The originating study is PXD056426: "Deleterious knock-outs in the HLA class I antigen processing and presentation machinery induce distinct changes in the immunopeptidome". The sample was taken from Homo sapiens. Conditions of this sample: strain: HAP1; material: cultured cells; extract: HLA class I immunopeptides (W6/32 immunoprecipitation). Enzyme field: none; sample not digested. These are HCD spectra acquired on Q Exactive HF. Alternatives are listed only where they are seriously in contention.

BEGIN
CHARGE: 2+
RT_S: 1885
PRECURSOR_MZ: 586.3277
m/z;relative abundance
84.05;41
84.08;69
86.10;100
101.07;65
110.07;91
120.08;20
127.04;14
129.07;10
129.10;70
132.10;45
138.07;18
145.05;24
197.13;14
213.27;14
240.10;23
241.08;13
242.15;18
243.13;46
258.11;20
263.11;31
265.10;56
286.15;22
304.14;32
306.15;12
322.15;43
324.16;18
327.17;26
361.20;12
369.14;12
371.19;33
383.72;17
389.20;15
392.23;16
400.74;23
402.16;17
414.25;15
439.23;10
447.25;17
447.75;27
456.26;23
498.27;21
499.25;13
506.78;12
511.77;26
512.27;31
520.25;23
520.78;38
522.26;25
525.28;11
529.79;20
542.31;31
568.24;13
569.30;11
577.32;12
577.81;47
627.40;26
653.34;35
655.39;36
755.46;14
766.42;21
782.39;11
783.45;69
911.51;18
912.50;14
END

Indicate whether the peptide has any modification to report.
Nope.

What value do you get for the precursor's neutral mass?
That works out to 1170.641 Da: (m/z − 1.00728) × 2.

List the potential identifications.
  REKQLQQEL: 99%

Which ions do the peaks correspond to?
84.05 imm. E-H2O | 84.08 imm. K-NH3 | 86.10 imm. L/I | 101.07 imm. Q | 132.10 y1 | 240.10 QE-H2O internal | 242.15 QL internal | 243.13 y2-H2O | 258.11 QE internal | 286.15 b2 | 371.19 y3-H2O | 383.72 b6-NH3(2+) | 389.20 y3 | 392.23 b6(2+) | 414.25 b3 | 447.25 b7-H2O(2+) | 447.75 b7-NH3(2+) | 456.26 b7(2+) | 498.27 QLQQ internal | 499.25 y4-H2O | 511.77 b8-H2O(2+) | 512.27 b8-NH3(2+) | 520.78 b8(2+) | 525.28 b4-NH3 | 542.31 b4 | 577.32 precursor-H2O(2+) | 577.81 precursor-NH3(2+) | 627.40 a5 | 655.39 b5 | 755.46 a6 | 766.42 b6-NH3 | 783.45 b6 | 911.51 b7

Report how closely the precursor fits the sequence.
The calculated value is m/z 586.3251, and the resulting error is +4.4 ppm.

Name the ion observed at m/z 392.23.
m/z 392.23 is due to b6(2+), that is, the first 6 residues (REKQLQ), charge 2+.